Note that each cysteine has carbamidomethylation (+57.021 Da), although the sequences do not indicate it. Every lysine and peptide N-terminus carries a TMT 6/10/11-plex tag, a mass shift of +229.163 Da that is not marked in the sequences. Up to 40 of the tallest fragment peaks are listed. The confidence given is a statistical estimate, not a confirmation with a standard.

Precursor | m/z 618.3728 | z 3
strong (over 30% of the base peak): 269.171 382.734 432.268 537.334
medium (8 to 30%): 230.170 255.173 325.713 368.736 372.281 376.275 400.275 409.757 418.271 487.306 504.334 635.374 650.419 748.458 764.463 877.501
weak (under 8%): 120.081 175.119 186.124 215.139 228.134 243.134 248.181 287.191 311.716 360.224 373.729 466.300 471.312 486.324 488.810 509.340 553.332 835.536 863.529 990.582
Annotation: 376.275 = y1, 504.334 = y2, 635.374 = y3, 748.458 = y4, 877.501 = y5, 990.582 = y6, 287.191 = b1, 400.275 = b2, 537.334 = b3, 269.171 = b3++, 650.419 = b4, 325.713 = b4++, 764.463 = b5, 382.734 = b5++, 863.529 = b6, 432.268 = b6++, 488.810 = b7++, 553.332 = b8++, 486.324 = y2-H2O, 487.306 = y2-NH3, 373.729 = b5-H2O++, 372.281 = a2, 509.340 = a3, 835.536 = a6, 215.139 = internal LE-CO, 228.134 = internal LN, 243.134 = internal LE, 230.170 = cleaved tag
Interpretation: GIHLNVLELMQK, probability 0.99
Mass error: -2.4 ppm; Protein match: Leucine-rich repeat serine/threonine-protein kinase 2 (LRRK2, Q5S007); Protein positions: 440-451; Precursor neutral mass: 1852.097 Da

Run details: In terms of species, the sample is from Homo sapiens. Sample conditions: material: lung tissue; clinical group: never-smoker lung adenocarcinoma without EGFR or ALK alteration; extract: tryptic peptides, high-pH reversed-phase fraction, global proteome; fraction: 1. Enzyme used for proteolysis: trypsin. Instrument: Q Exactive, HCD.